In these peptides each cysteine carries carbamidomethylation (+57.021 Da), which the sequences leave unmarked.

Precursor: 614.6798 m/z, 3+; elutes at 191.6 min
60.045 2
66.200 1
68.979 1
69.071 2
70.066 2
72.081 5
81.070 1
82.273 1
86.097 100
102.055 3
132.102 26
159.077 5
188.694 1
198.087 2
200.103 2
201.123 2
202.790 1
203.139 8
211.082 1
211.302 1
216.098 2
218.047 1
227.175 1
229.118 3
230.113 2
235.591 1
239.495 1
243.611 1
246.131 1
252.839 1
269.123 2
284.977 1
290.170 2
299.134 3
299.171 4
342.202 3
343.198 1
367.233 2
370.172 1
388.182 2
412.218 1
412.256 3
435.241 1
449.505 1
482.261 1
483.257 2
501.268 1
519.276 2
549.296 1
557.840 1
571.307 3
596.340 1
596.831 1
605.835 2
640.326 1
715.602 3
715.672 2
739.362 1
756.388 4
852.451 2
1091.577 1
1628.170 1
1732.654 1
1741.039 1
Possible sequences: {"QAVITNELIDIITGASAL": "90%"}
Mods: none | Molecular formula: C81H140N20O28 | Calculated mass: 1841.0146 Da | Matched intensity: 76% | Backbone bonds with an ion: 8 of 17 | Protein match: ATP synthase subunit gamma (CNAG_02485, J9VRV1) | Taxon: Cryptococcus neoformans | Observed mass: 1841.018 Da | Residues whose order the peaks leave open: Q1-A2, T5-E7, L8-I12, T13-A15
Ion assignments: Imm-L/I = 86.10; y1 = 132.10; y2 = 203.14; internal TG = 159.08; Imm-V = 72.08; b7 = 756.39; b3 = 299.17; Imm-E = 102.06; internal LID = 342.20; internal ID = 229.12; b4 = 412.26; y6 = 519.28; internal ID-CO = 201.12; b8-NH3 = 852.45; internal TGA = 230.11; internal TN = 216.10; b2 = 200.10; Imm-S = 60.05; y3 = 290.17; internal TN-H2O = 198.09; internal LI = 227.18; y4-H2O = 343.20; b7-NH3 = 739.36; y6-H2O = 501.27

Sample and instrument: The sample analysed here came from Cryptococcus neoformans VNI. Sample conditions: strain: clinical isolate 2807 (VNI); material: cytoplasmic protein extract of yeast cells; medium: minimal medium. The protease used was trypsin. Spectra from Q Exactive HF.